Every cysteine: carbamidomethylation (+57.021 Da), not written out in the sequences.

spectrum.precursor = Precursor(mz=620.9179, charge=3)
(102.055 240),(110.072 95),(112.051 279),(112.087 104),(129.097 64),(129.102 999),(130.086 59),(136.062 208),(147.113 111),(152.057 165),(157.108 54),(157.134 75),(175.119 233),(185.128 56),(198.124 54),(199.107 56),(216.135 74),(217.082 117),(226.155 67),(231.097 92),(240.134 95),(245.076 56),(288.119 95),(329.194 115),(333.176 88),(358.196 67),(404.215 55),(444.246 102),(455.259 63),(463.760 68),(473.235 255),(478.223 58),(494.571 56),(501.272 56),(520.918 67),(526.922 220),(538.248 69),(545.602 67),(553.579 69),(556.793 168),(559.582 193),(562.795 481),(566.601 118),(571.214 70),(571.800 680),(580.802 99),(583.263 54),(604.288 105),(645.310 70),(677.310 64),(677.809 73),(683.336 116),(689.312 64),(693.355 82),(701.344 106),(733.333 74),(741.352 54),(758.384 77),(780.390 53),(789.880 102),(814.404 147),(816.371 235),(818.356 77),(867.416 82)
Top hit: SKATEDGEEDEVS[+79.9663]AGEK
Match confidence: 0.99
Modified residues: phosphorylation on S13; Chemical formula: C70H114N19O38P; Calculated monoisotopic mass: 1859.7310 Da; Precursor mass error: +0.5 ppm; Share of listed intensity explained: 30%; From protein: Fanconi anemia group D2 protein (FANCD2, Q9BXW9); Precursor neutral mass: 1859.732 Da; Stretches of unproven order: S1-K2, A3-G7, E9-V12, G15-E16
Labelled peaks: [(147.113, "y1 +K"), (333.176, "y3 +GE"), (404.215, "y4 +A"), (571.214, "y5 +S[+79.9663]"), (216.135, "b2 +SK"), (689.312, "b7"), (818.356, "b8 +E"), (129.102, "y1-H2O"), (130.086, "y1-NH3"), (473.235, "y5-H3PO4"), (701.344, "y7-H3PO4"), (816.371, "y8-H3PO4"), (198.124, "b2-H2O"), (199.107, "b2-NH3"), (102.055, "immonium E")]

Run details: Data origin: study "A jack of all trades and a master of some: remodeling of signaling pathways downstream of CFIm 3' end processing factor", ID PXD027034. Sample source (organism): Homo sapiens. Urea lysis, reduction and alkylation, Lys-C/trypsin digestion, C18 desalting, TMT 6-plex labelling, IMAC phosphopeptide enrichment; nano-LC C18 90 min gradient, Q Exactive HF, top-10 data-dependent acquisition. Sample details: material: cultured cells (cell line). MS instrument: Q Exactive HF.